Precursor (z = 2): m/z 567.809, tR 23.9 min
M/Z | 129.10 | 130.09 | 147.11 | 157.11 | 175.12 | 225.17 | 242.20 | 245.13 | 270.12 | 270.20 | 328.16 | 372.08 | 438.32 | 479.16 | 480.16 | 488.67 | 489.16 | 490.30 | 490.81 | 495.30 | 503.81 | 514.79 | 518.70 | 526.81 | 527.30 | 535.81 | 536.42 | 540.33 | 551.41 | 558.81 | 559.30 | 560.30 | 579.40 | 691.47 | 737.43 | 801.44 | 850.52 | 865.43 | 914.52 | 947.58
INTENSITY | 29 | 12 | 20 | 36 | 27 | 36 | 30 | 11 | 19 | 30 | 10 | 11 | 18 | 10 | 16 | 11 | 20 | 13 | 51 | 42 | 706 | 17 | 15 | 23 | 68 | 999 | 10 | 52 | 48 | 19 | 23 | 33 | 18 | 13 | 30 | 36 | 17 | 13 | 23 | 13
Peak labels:
157.11 → y1-H2O
175.12 → y1
242.20 → a2
245.13 → y2-NH3
270.20 → b2
535.81 → p-CH4SO++
551.41 → a5
558.81 → p-H2O++
559.30 → p-NH3++
579.40 → b5
865.43 → y7
914.52 → y8-CH4SO
Likeliest peptide: RIPVIM[Oxidation]M[Oxidation]SR (prob. 90%)
Mods: oxidation on M6 and oxidation on M7
Molecular formula: C47H87N15O13S2
Explained intensity: 49%
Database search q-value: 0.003

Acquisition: Biological source: Arabidopsis thaliana. Proteins were subjected to digestion with trypsin. Fragmentation: HCD; instrument: Orbitrap Exploris 480.